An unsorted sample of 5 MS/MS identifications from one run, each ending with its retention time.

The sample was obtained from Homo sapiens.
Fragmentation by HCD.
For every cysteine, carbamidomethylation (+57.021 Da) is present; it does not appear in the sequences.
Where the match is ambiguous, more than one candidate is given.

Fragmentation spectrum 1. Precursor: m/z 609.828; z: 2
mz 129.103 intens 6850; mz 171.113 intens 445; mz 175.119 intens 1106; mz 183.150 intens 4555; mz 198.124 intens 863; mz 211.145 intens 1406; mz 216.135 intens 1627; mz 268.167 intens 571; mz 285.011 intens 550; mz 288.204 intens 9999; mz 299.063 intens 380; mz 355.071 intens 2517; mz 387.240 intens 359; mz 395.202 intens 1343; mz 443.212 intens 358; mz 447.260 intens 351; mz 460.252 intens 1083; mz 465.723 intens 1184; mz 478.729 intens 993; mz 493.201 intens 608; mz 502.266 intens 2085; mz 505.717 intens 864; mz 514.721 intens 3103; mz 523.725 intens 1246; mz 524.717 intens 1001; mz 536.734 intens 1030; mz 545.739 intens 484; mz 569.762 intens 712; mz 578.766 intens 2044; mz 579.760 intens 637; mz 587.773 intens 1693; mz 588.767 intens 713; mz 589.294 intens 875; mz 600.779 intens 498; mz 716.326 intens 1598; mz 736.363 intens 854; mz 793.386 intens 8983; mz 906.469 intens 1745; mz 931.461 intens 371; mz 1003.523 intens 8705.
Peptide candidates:
  SKPIGFEGDLR, probability 99%
Matched peaks: 171.11 is IG internal | 175.12 is y1 | 183.15 is PI-CO internal | 198.12 is b2-H2O | 211.15 is PI internal | 216.14 is b2 | 268.17 is PIG internal | 288.20 is y2 | 460.25 is y4 | 502.27 is y9²⁺ | 589.29 is y5 | 736.36 is y6 | 793.39 is y7 | 906.47 is y8 | 931.46 is b9 | 1003.52 is y9
Recorded at 37.1 min

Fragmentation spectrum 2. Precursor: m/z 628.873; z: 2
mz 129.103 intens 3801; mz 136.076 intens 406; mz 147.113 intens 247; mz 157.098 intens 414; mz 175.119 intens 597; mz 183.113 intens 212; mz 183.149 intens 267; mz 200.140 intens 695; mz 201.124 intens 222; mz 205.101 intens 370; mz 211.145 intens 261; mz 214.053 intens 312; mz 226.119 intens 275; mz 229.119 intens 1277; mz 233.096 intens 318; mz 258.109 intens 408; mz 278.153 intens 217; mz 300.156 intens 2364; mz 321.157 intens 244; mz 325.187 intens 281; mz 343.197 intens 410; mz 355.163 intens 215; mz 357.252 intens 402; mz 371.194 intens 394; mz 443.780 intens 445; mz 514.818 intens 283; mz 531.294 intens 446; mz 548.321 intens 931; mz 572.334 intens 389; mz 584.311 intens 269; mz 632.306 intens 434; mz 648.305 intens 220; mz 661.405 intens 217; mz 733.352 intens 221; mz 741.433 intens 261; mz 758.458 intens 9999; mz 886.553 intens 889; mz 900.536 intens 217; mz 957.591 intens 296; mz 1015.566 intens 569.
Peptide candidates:
  LDAAKPLPIYR, probability 99%
Matched peaks: 136.08 is imm Y | 175.12 is y1 | 183.15 is PL-CO internal | 200.14 is AK internal | 201.12 is a2 | 211.15 is PL internal | 229.12 is b2 | 258.11 is DAA internal | 300.16 is b3 | 321.16 is y2-NH3 | 343.20 is a4 | 371.19 is b4 | 443.78 is y7²⁺ | 514.82 is y9²⁺ | 531.29 is y4-NH3 | 548.32 is y4 | 572.33 is y10²⁺ | 661.41 is y5 | 741.43 is y6-NH3 | 758.46 is y6 | 886.55 is y7 | 957.59 is y8
Recorded at 39.9 min

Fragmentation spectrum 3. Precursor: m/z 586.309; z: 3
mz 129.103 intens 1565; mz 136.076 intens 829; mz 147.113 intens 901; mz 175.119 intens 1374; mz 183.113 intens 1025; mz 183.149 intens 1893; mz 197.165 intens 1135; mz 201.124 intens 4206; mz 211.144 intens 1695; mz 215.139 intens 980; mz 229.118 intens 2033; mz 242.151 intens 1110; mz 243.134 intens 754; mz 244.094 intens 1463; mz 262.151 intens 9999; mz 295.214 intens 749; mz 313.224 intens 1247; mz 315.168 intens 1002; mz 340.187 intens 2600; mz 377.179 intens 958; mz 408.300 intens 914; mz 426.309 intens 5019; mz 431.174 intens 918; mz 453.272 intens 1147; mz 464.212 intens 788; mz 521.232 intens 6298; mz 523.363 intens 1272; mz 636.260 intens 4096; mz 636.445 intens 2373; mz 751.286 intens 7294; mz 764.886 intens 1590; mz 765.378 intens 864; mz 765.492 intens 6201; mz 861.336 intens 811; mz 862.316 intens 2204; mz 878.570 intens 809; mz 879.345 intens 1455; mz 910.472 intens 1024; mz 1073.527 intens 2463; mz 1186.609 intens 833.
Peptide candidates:
  KALLPLELQDDGSDSR, probability 99%
Matched peaks: 175.12 is y1 | 183.11 is b2-NH3 | 183.15 is LP-CO internal | 211.14 is LP internal | 215.14 is LE-CO internal | 242.15 is LQ internal | 243.13 is LE internal | 244.09 is QD internal | 262.15 is y2 | 295.21 is b3-H2O | 313.22 is b3 | 340.19 is PLE internal | 377.18 is y3 | 408.30 is b4-H2O | 426.31 is b4 | 431.17 is y8-H2O²⁺ | 453.27 is LPLE internal | 464.21 is y4 | 521.23 is y5 | 523.36 is b5 | 636.26 is y6 | 636.45 is b6 | 751.29 is y7 | 765.49 is b7 | 861.34 is y8-H2O | 862.32 is y8-NH3 | 878.57 is b8 | 879.35 is y8
Recorded at 46.3 min

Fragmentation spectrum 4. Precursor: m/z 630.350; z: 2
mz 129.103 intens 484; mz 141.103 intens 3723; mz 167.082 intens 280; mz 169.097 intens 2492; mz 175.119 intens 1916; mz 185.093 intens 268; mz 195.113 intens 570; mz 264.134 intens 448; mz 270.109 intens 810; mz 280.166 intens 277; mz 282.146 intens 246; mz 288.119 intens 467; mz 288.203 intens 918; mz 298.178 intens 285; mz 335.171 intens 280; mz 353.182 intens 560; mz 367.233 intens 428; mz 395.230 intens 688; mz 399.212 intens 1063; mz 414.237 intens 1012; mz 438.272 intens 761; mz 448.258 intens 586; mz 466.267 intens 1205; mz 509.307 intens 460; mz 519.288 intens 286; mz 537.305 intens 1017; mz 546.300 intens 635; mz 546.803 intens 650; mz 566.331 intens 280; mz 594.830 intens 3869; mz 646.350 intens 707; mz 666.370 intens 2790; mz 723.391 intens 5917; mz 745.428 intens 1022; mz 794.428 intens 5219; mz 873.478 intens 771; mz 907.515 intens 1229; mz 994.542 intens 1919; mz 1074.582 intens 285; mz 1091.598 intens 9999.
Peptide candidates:
  APPSLAGPAVSHR, probability 99%
Matched peaks: 141.10 is a2 | 167.08 is PS-H2O internal | 169.10 is b2 | 175.12 is y1 | 185.09 is PS internal | 195.11 is PP internal | 264.13 is PPS-H2O internal | 280.17 is PSL-H2O internal | 282.15 is PPS internal | 298.18 is PSL internal | 335.17 is b4-H2O | 353.18 is b4 | 395.23 is PPSL internal | 399.21 is y3 | 438.27 is a5 | 448.26 is b5-H2O | 466.27 is b5 | 509.31 is a6 | 519.29 is b6-H2O | 537.31 is b6 | 546.30 is y11²⁺ | 546.80 is y11²⁺ isotope | 594.83 is y12²⁺ | 666.37 is y6 | 723.39 is y7 | 794.43 is y8 | 907.52 is y9 | 994.54 is y10 | 1091.60 is y11
Recorded at 30.3 min

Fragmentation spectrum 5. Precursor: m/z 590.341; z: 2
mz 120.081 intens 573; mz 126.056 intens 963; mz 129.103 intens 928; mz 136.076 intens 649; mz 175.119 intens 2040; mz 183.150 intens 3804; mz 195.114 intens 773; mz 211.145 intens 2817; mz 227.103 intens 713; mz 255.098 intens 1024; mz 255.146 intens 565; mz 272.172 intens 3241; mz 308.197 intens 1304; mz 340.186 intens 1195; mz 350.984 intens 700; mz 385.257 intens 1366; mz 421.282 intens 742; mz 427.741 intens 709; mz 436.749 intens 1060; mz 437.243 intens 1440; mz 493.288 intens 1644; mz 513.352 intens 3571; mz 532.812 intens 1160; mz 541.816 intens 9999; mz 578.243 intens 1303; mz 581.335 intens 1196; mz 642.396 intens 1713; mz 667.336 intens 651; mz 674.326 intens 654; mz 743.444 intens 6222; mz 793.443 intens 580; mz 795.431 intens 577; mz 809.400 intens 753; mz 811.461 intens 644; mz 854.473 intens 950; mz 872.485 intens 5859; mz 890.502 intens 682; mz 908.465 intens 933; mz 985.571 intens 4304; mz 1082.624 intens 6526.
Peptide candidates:
  PPLETEKLPR, probability 99%
Matched peaks: 175.12 is y1 | 183.15 is PL-CO internal | 195.11 is b2 | 211.15 is PL internal | 255.15 is y2-NH3 | 272.17 is y2 | 308.20 is b3 | 340.19 is PLE internal | 385.26 is y3 | 427.74 is y7-H2O²⁺ | 436.75 is y7²⁺ | 437.24 is b4 | 493.29 is y8²⁺ | 513.35 is y4 | 532.81 is y9-H2O²⁺ | 541.82 is y9²⁺ | 581.34 is p-H2O²⁺ | 642.40 is y5 | 667.34 is b6 | 743.44 is y6 | 795.43 is b7 | 854.47 is y7-H2O | 872.49 is y7 | 890.50 is b8-H2O | 985.57 is y8 | 1082.62 is y9
Recorded at 45.3 min